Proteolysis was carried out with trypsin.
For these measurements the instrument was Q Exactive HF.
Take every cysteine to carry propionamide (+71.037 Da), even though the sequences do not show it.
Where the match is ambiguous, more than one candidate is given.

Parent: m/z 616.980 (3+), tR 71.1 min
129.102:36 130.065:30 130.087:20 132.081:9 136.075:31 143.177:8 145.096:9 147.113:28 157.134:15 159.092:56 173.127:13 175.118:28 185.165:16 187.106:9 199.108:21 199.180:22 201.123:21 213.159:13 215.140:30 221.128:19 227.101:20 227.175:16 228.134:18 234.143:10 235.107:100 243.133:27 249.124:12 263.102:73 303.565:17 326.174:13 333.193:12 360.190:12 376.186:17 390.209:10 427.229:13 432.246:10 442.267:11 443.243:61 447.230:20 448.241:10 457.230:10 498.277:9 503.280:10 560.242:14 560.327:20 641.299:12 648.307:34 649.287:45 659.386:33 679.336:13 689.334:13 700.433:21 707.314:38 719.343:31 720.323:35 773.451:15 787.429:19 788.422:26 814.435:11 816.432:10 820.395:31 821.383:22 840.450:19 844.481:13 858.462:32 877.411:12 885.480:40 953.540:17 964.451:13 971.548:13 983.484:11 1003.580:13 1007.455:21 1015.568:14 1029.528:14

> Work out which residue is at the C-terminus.
That is lysine (K).

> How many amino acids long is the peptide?
The peptide has 15 residues.

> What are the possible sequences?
{"KCQEFLGSPEVINWK": 0.99}

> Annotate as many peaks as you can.
147.113: y1, 333.193: y2, 447.230: y3, 560.327: y4, 659.386: y5, 788.422: y6, 885.480: y7, 443.243: y7^2+, 1029.528: y9, 560.242: b4, 707.314: b5, 820.395: b6, 877.411: b7, 964.451: b8, 129.102: y1-H2O, 130.087: y1-NH3, 159.092: immonium W

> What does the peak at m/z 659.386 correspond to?
That peak, m/z 659.386, is y5: the last 5 residues (VINWK), charge 1+.

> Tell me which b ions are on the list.
b4, b5, b6, b7 and b8.

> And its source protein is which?
Glycine N-acyltransferase-like protein (LOC518623, F1MXS3), residues 84 to 98 (shared; other genes: 1).

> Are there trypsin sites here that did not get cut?
Missed sites: 1, after K1.